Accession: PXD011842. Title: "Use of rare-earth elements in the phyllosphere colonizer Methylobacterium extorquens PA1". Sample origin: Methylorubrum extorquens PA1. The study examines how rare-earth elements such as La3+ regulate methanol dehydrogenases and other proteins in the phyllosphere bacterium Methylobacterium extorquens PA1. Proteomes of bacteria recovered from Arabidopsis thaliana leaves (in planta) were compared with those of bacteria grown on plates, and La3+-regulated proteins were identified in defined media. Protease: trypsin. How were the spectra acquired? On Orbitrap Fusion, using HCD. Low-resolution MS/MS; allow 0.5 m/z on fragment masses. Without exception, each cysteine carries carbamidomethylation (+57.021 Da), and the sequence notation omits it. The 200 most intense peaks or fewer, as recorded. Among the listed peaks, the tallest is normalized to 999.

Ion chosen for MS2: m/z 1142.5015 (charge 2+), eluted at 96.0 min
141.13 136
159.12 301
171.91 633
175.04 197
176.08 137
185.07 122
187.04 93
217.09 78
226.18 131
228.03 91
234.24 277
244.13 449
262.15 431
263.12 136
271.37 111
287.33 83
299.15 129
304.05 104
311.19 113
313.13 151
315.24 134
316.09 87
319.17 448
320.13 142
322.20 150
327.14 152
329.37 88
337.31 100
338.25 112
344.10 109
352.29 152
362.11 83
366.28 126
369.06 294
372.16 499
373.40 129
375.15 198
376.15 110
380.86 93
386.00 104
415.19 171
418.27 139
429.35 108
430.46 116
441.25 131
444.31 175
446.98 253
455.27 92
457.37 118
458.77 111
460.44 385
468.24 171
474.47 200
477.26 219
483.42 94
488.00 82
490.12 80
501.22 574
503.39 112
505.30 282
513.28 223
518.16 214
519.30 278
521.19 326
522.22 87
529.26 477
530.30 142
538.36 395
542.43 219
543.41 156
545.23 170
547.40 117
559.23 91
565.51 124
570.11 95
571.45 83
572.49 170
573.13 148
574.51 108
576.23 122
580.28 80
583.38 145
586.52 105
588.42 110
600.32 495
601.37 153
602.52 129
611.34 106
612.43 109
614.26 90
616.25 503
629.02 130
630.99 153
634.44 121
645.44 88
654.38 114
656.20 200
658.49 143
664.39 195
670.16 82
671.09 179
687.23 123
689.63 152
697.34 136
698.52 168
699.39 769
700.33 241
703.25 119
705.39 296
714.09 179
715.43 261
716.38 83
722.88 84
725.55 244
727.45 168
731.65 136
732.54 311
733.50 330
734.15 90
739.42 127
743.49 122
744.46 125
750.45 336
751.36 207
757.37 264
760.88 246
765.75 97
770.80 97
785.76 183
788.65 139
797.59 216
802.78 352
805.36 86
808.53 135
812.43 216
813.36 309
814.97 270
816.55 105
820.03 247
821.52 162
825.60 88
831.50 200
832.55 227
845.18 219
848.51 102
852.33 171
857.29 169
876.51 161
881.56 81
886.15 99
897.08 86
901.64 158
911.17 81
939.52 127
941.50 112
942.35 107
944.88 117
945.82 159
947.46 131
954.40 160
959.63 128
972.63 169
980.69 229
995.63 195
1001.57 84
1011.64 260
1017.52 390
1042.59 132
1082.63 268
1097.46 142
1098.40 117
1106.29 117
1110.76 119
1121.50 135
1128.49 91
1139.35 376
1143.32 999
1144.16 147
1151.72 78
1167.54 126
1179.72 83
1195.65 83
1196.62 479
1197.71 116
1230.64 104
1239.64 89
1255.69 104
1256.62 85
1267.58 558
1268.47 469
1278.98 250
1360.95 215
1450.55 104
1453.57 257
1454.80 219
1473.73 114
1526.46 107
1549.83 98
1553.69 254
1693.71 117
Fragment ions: 159.12 W immonium, 234.24 a(2), 244.13 b(2)-H2O, 262.15 b(2), 319.17 b(3), 477.26 a(4), 505.30 b(4), 538.36 y(4), 715.43 b(6)-NH3, 716.38 b(6)-NH3 M+1, 732.54 b(6), 750.45 y(6), 751.36 y(6) M+1, 831.50 b(7), 1017.52 b(8), 1196.62 y(10), 1197.71 y(10) M+1, 1267.58 y(11), 1268.47 y(11) M+1, 1453.57 y(12)
Peptide call: NFGWQVVWADTDDPDSFER
Confidence in the match: confident
Modifications: none | Precursor mass error: +0.7 ppm | Intensity explained: 18% | Backbone bonds with an ion: 9 of 18 | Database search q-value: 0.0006 | From protein: O-acetylhomoserine aminocarboxypropyltransferase (KEC54_14375, A0AAX3W9S2) | Location: 125-143 | Taxon: Methylorubrum extorquens | Order not fixed by the main ion series: N1-F2, Q5-V6, D10-D13, P14-D15, S16-R19